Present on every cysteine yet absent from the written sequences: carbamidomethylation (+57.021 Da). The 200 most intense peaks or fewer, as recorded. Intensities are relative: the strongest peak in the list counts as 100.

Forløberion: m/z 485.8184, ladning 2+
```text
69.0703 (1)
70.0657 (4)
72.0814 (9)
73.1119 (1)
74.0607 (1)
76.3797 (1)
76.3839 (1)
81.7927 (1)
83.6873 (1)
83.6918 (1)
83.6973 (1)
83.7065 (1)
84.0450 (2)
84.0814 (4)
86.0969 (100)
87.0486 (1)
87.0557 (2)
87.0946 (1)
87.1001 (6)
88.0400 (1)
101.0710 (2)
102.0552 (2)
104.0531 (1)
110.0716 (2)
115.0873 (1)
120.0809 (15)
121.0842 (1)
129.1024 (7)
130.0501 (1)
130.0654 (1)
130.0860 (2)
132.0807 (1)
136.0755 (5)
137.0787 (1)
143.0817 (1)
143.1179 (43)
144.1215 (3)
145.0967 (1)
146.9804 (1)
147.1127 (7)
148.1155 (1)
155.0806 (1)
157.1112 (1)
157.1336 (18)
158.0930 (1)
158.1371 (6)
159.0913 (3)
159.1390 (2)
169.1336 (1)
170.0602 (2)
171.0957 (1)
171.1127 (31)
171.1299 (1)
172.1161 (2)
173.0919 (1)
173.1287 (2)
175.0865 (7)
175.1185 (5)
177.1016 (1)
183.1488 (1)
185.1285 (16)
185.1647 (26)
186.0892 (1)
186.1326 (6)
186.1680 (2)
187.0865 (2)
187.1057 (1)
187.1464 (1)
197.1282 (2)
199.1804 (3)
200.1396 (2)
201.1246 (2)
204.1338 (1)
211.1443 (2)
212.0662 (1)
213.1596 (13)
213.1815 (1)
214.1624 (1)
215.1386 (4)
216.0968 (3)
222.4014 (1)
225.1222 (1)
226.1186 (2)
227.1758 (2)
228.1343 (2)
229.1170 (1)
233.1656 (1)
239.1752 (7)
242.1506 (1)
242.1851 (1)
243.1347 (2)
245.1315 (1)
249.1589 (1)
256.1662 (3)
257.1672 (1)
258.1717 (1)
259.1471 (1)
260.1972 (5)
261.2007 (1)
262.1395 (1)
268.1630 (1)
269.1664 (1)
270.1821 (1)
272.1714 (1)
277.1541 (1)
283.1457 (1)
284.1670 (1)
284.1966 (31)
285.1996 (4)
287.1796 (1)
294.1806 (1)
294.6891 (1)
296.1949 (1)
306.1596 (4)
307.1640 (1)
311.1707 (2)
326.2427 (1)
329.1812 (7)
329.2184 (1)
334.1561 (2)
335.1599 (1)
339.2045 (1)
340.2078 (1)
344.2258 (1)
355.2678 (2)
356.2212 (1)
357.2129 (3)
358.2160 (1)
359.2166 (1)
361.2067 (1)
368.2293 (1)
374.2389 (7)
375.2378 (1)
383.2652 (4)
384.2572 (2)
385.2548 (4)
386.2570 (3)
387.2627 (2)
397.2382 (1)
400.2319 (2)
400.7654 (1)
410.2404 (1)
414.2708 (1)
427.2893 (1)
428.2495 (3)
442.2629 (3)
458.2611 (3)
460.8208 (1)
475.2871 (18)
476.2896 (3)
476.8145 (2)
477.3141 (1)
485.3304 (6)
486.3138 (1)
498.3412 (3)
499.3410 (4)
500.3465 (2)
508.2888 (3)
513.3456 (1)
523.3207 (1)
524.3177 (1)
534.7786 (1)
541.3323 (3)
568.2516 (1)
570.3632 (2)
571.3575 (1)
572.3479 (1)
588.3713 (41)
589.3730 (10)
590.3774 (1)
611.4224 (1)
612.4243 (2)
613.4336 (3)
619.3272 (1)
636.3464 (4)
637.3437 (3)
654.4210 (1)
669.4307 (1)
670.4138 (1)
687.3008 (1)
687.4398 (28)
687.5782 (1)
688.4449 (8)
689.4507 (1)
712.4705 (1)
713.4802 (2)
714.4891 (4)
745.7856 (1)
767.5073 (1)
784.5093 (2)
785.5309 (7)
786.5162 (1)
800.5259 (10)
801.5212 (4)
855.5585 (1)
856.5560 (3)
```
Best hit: GLLVITNLK, 99%
Formula: C45H83N11O12 | Calculated mass: 969.6223 Da | Error: -0.0 ppm | Matched intensity: 66% | Cleavages seen: 7 of 8 | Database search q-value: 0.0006 | Taxon: Psylliodes chrysocephalus | Observed mass: 969.622 Da
Peak labels: {"147.11": "y1", "260.20": "y2", "374.24": "y3", "475.29": "y4", "588.37": "y5", "294.69": "y5++", "687.44": "y6", "344.23": "y6++", "800.53": "y7", "400.77": "y7++", "171.11": "b2", "284.20": "b3", "383.27": "b4", "129.10": "y1-H2O", "130.09": "y1-NH3", "242.19": "y2-H2O", "357.21": "y3-NH3", "458.26": "y4-NH3", "570.36": "y5-H2O", "669.43": "y6-H2O", "670.41": "y6-NH3", "143.12": "a2", "355.27": "a4", "476.81": "parent-H2O++", "185.16": "int(LV-CO)", "197.13": "int(IT-H2O)", "199.18": "int(LL-CO)", "200.14": "int(NL-CO)", "213.16": "int(LV)", "215.14": "int(IT)", "216.10": "int(TN)", "227.18": "int(LL)", "228.13": "int(NL)", "311.17": "int(ITN-H2O)", "326.24": "int(LLV)", "329.18": "int(ITN)", "427.29": "int(LVIT)", "428.25": "int(VITN)", "442.26": "int(ITNL)", "72.08": "V immonium", "74.06": "T immonium", "84.08": "K-NH3 immonium", "86.10": "L/I immonium", "87.06": "N immonium", "144.12": "a2 M+1", "148.12": "y1 M+1", "172.12": "b2 M+1", "186.17": "int(LV-CO) M+1", "214.16": "int(LV) M+1", "261.20": "y2 M+1", "285.20": "b3 M+1", "358.22": "y3-NH3 M+1", "476.29": "y4 M+1", "477.31": "parent-H2O++ M+1", "589.37": "y5 M+1", "590.38": "y5 M+2", "688.44": "y6 M+1", "689.45": "y6 M+2"}

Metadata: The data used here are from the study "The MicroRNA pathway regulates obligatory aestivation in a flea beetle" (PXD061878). The sample was sourced from Psylliodes chrysocephalus. Enzymatic digestion was performed using trypsin. These are HCD spectra acquired on Q Exactive.